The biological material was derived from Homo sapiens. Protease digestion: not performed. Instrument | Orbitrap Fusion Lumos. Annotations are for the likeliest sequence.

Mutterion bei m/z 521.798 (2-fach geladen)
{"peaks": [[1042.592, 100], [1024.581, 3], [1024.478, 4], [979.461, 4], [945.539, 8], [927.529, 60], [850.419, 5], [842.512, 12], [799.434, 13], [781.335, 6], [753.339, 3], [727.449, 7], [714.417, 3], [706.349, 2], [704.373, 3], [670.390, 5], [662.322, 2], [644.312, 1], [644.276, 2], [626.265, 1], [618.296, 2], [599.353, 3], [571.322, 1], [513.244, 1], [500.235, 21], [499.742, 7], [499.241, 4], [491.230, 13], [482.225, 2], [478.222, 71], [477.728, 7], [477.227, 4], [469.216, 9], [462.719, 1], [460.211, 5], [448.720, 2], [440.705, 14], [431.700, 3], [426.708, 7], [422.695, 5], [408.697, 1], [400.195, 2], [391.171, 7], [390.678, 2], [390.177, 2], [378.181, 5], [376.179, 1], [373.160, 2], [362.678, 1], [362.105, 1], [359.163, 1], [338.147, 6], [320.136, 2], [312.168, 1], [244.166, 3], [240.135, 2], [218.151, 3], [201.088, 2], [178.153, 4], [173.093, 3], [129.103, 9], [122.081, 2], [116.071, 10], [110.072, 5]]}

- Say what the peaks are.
  y1 = 116.071, y2 = 244.166, y6 = 714.417, y7 = 842.512, b2 = 201.088, b5 = 571.322, b6 = 670.390, b7 = 799.434, b8 = 927.529, a2 = 173.093, parent = 1042.592

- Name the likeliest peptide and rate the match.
  AEKNKVEKP, near certain

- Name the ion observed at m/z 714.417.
  Ion y6 is the peak at m/z 714.417: the last 6 residues (NKVEKP), charge 1+.

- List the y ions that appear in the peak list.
  y1, y2, y6 and y7.

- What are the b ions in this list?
  b2, b5, b6, b7 and b8.

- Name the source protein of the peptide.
  Ligand-dependent nuclear receptor-interacting factor 1 (LRIF1, Q5T3J3), residues 442 to 450.